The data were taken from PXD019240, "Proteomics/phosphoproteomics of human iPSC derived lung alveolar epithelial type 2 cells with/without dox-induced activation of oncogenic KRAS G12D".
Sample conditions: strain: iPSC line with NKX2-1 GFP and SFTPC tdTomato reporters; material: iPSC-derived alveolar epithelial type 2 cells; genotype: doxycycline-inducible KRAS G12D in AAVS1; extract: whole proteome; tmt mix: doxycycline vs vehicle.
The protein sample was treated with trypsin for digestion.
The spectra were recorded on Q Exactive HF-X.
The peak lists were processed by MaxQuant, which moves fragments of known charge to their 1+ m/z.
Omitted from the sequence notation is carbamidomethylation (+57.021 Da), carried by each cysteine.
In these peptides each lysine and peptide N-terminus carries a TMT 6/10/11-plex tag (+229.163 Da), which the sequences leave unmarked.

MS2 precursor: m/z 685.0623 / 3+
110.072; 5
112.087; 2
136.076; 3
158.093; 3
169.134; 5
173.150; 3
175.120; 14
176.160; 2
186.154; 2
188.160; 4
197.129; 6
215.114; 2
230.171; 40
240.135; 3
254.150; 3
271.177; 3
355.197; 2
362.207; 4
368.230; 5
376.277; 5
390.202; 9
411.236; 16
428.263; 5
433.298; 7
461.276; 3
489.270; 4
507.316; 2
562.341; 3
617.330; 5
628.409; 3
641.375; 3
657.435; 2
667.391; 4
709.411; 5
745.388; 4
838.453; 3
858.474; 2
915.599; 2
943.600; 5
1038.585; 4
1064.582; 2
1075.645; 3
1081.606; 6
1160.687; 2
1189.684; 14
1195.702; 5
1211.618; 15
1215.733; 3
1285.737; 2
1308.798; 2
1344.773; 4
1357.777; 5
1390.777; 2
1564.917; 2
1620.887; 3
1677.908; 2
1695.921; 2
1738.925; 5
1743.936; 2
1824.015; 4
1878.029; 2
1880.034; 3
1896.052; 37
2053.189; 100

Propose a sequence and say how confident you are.
CVQQLKEFEGK
Confidence: almost certain

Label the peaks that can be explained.
m/z 2053.19: precursor
m/z 230.17: tag ion
m/z 390.20: b1
m/z 433.30: y2
m/z 376.28: y1
m/z 1195.70: y6
m/z 617.33: b3
m/z 709.41: y4
m/z 362.21: a1
m/z 745.39: b4
m/z 1344.77: b7
m/z 489.27: b2
m/z 562.34: y3
m/z 838.45: y5
m/z 1215.73: b6
m/z 1620.89: b9
m/z 461.28: a2
m/z 858.47: b5
m/z 1564.92: y9
m/z 1308.80: y7
m/z 1677.91: b10